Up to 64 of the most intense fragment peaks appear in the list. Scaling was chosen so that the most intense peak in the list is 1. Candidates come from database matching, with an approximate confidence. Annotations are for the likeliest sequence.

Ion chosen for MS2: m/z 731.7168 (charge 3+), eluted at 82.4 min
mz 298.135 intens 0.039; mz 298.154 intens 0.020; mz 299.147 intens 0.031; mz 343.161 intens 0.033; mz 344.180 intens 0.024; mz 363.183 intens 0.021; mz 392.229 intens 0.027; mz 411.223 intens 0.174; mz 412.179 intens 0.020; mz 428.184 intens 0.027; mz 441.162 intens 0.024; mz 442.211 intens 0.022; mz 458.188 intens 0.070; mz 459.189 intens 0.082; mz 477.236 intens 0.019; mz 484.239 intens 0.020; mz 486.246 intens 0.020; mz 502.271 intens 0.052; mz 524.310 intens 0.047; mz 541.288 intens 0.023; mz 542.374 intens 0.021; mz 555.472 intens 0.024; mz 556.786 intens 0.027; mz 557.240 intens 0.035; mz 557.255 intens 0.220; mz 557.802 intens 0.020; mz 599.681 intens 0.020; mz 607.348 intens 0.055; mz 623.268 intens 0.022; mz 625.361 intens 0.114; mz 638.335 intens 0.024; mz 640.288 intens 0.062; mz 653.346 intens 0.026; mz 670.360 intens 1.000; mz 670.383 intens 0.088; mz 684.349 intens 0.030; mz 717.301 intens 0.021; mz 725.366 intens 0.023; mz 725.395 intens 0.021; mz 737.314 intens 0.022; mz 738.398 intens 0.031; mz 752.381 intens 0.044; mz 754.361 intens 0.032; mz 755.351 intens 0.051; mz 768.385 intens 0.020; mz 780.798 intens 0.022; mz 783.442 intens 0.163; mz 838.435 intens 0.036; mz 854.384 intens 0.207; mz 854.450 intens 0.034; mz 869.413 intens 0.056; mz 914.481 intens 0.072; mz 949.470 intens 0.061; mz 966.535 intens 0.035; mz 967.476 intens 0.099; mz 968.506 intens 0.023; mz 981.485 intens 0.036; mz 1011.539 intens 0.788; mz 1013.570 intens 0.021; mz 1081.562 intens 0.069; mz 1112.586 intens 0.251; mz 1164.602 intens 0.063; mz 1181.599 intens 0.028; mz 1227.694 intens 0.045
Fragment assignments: 343.161 [b3]; 392.229 [y8 2+]; 411.223 [int(PAEI)]; 441.162 [b4-NH3]; 458.188 [b4]; 502.271 [y5]; 524.310 [int(PAEII)]; 557.255 [b5]; 638.335 [int(PMIPAQ)]; 670.360 [y7]; 725.395 [y14-H2O 2+]; 783.442 [y8]; 854.384 [b8]; 914.481 [y9]; 949.470 [b9-H2O]; 967.476 [b9]; 1011.539 [y10]; 1112.586 [y11]; 1181.599 [b11]
Leading candidate: NVEDVPAEIITPMIPAQGAAR at M+1
Match confidence: 0.90
Modifications: none | Chemical formula: C95H158N26O31S | Calculated mass: 2191.1307 Da | Cleavages seen: 11 of 20 | Precursor neutral mass: 2192.129 Da (M+1 peak) | Residues whose order the peaks leave open: N1-E3, P6-E8, P15-A16, Q17-R21

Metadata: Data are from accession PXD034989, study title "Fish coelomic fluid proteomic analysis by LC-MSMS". Digestion of the proteins employed trypsin. Data acquired on timsTOF Pro.